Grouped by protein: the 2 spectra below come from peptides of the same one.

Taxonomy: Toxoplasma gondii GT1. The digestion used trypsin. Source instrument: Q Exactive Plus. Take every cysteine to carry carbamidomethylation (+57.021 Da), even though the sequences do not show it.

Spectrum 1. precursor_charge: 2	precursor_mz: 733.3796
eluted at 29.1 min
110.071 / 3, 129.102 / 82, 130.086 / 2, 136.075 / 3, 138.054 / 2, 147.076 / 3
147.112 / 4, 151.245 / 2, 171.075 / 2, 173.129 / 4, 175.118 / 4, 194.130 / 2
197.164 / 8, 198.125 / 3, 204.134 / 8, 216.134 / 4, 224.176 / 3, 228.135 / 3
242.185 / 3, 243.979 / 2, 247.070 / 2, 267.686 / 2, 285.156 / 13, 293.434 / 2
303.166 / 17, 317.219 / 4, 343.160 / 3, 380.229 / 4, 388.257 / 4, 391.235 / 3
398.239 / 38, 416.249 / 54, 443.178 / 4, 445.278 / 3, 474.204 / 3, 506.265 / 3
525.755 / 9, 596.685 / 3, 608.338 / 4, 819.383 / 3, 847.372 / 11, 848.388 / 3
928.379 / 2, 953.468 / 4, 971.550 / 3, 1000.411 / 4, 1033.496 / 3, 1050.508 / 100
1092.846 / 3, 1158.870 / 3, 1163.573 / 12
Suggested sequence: SSKLPSEEYQLGK, 99%
Fragment annotation: y9 at 1050.508 | y1-H2O at 129.102 | b4 at 416.249 | b4-H2O at 398.239 | b3 at 303.166 | b3-H2O at 285.156 | y10 at 1163.573 | y9^2+ at 525.755 | y2 at 204.134 | y1 at 147.112 | internal-PSEE at 443.178 | y8 at 953.468 | y3 at 317.219 | internal-SK at 216.134 | y5 at 608.338 | a4 at 388.257 | internal-KL at 242.185 | y4 at 445.278 | y9-NH3 at 1033.496 | Y immonium at 136.075 | a2 at 147.076 | internal-SK-H2O at 198.125 | y1-NH3 at 130.086

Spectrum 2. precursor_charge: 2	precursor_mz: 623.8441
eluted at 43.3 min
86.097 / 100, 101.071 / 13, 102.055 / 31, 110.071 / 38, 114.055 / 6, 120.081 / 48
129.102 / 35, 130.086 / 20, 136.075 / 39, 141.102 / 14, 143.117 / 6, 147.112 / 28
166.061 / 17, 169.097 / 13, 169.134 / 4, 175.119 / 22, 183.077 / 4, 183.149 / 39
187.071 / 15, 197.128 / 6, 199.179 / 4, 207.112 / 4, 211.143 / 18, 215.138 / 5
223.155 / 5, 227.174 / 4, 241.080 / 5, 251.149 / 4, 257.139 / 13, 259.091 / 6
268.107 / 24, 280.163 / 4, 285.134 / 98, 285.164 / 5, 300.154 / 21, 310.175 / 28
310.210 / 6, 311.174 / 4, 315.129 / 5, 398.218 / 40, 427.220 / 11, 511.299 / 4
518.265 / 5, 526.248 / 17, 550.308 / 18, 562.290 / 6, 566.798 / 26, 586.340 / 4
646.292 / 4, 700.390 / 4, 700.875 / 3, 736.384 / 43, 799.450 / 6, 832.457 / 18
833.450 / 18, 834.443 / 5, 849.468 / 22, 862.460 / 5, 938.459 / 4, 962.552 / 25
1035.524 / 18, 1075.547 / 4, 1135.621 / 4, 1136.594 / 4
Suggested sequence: FHILPLSEYK, 99%
Fragment annotation: L/I immonium at 86.097 | b2 at 285.134 | F immonium at 120.081 | y6 at 736.384 | b3 at 398.218 | Y immonium at 136.075 | internal-LP-CO at 183.149 | H immonium at 110.071 | y1-H2O at 129.102 | E immonium at 102.055 | y1 at 147.112 | y2 at 310.175 | y8 at 962.552 | y7 at 849.468 | y1-NH3 at 130.086 | y9^2+ at 550.308 | internal-LP at 211.143 | y4 at 526.248 | a2 at 257.139 | internal-PLSE at 427.220 | internal-HI-CO at 223.155 | b4 at 511.299 | internal-IL at 227.174 | internal-IL-CO at 199.179 | internal-HI at 251.149

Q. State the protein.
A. Myosin-A (O00934).

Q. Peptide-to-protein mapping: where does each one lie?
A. FHILPLSEYK (307-316), SSKLPSEEYQLGK (743-755).

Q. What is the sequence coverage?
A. Residue count: 23 covered of 831 total (3%).